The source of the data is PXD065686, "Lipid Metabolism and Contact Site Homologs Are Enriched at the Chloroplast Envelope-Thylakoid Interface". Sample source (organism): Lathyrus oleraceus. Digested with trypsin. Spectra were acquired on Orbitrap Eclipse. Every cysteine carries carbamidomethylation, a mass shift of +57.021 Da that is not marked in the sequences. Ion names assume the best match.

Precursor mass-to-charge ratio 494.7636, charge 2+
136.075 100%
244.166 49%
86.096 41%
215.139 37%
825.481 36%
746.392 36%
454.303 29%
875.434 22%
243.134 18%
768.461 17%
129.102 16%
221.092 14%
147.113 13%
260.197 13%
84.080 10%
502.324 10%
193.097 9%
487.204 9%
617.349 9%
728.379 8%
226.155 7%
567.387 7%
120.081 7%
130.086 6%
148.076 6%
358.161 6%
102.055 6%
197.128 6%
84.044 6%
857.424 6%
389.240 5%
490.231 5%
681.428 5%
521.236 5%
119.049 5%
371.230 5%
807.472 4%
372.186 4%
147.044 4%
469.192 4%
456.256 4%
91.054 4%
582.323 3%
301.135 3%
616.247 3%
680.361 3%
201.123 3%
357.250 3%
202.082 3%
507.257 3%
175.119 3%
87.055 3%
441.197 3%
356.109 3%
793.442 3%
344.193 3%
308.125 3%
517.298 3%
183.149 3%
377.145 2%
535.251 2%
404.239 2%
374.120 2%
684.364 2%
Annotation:
147.113 → y1 +K
260.197 → y2 +L
389.240 → y3 +E
502.324 → y4 +L
617.349 → y5 +D
746.392 → y6 +E
875.434 → y7 +E
243.134 → b2 +LE
487.204 → b4 +ED
129.102 → y1-H2O
130.086 → y1-NH3
371.230 → y3-H2O
728.379 → y6-H2O
857.424 → y7-H2O
469.192 → b4-H2O
215.139 → a2
356.109 → internal EED-H2O
358.161 → internal EDL
374.120 → internal EED
84.044 → Imm-E-H2O
84.080 → Imm-K-NH3
86.096 → Imm-L/I
102.055 → Imm-E
Candidate peptides: {"LEEDLELK": "99%"}
Modifications: none; Elemental formula: C43H73N9O17; Monoisotopic mass: 987.5124 Da; Precursor error: +0.2 ppm; Explained intensity: 43%; Protein match: ATP synthase 24 kDa subunit, mitochondrial (KIW84_071369, A0A9D4VI41); Location: 277-284; Precursor neutral mass: 987.513 Da